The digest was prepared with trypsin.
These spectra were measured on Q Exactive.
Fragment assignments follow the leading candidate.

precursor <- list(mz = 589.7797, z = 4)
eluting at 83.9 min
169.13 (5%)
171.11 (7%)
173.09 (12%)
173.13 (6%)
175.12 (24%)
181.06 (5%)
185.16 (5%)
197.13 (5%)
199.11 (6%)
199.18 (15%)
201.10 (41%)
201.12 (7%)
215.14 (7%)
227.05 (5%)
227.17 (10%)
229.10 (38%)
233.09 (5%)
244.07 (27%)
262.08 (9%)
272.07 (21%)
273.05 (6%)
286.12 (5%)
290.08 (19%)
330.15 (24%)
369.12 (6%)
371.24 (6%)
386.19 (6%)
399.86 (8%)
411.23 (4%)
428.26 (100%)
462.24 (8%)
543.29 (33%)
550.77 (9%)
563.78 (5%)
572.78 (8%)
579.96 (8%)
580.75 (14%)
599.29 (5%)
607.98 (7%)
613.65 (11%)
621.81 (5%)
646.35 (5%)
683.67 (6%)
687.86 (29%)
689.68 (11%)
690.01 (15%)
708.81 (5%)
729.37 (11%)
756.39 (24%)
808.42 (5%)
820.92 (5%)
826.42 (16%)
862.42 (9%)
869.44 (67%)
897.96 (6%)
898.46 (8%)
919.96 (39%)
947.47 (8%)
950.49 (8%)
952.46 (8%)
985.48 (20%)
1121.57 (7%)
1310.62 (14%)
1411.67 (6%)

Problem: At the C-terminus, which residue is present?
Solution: Arginine, R.

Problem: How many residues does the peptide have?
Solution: The peptide is 20 residues long.

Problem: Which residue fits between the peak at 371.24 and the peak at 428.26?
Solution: Observed difference: 57.02. Matching residue: glycine (G). Residue mass: 57.02.

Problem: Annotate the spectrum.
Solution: 175.12 [y1], 371.24 [y3], 428.26 [y4], 543.29 [y5], 729.37 [y6], 826.42 [y7], 462.24 [y8++], 1121.57 [y10], 687.86 [y12++], 756.39 [y13++], 820.92 [y14++], 869.44 [y15++], 579.96 [y15+++], 919.96 [y16++], 613.65 [y16+++], 985.48 [y17++], 689.68 [y18+++], 290.08 [b2], 411.23 [y4-NH3], 808.42 [y7-H2O], 272.07 [b2-H2O], 369.12 [b3-H2O], 262.08 [a2], 169.13 [int PV-CO], 171.11 [int TP-CO], 197.13 [int PV], 199.11 [int TP], 201.10 [int PM-CO], 229.10 [int PM], 233.09 [int MT], 330.15 [int PMT], 690.01 [y18+++ M+1]

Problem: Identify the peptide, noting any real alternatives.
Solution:
1) EC[Carbamidomethyl]PMTPEHPRPTPPWDGPVR, probability 99%

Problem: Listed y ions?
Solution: y1, y3, y4, y5, y6, y7, y8, y10, y12, y13, y14, y15, y16, y17 and y18.

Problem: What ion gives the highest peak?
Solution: The signal at m/z 428.26 corresponds to y4, namely the last 4 residues (GPVR), charge 1+.

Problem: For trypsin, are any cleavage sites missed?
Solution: Missed cleavages: none.